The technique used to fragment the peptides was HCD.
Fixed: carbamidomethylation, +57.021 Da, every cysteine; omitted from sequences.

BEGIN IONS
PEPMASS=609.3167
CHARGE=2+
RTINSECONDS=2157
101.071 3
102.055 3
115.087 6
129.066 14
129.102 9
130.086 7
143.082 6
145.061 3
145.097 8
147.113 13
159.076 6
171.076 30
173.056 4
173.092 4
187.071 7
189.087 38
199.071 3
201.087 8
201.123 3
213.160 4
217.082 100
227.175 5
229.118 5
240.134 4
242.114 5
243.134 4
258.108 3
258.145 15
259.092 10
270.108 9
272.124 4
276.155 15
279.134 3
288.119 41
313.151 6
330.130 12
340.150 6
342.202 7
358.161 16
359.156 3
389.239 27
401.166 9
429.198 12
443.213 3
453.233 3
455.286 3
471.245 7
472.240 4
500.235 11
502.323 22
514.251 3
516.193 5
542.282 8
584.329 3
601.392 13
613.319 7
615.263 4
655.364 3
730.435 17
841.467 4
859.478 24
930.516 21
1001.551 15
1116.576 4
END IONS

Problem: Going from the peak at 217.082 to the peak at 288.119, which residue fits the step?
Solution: Spacing 71.037 -> alanine (A), residue mass 71.037.

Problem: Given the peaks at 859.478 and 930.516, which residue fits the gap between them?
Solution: With a residue mass of 71.037, alanine (A) matches the gap of 71.038.

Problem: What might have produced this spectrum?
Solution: TDAAEEVLLEK (firm)

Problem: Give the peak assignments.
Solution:
102.055 imm. E
115.087 int(AA-CO)
129.102 y_1-H2O
130.086 y_1-NH3
143.082 int(AA)
147.113 y_1
159.076 int(DA-CO)
173.092 int(AE-CO)
187.071 int(DA)
189.087 a_2
199.071 b_2-H2O
201.087 int(AE)
201.123 int(EV-CO)
213.160 int(VL)
217.082 b_2
227.175 int(LL)
229.118 int(EV)
243.134 int(LE)
258.108 int(DAA)
258.145 y_2-H2O
259.092 int(EE)
270.108 b_3-H2O
272.124 int(AAE)
276.155 y_2
288.119 b_3
330.130 int(AEE)
340.150 int(EEV-H2O)
342.202 int(EVL)
358.161 int(EEV)
359.156 b_4
389.239 y_3
401.166 int(AAEE)
429.198 int(AEEV)
455.286 int(EVLL)
471.245 int(EEVL)
502.323 y_4
601.392 y_5
730.435 y_6
841.467 y_7-H2O
859.478 y_7
930.516 y_8
1001.551 y_9
1116.576 y_10

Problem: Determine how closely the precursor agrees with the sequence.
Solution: m/z (calc) = 609.3166; error = +0.1 ppm.

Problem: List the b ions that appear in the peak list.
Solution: b2, b3 and b4.

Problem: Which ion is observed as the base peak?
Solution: m/z 217.082 corresponds to b_2, i.e. the first 2 residues (TD), charge 1+.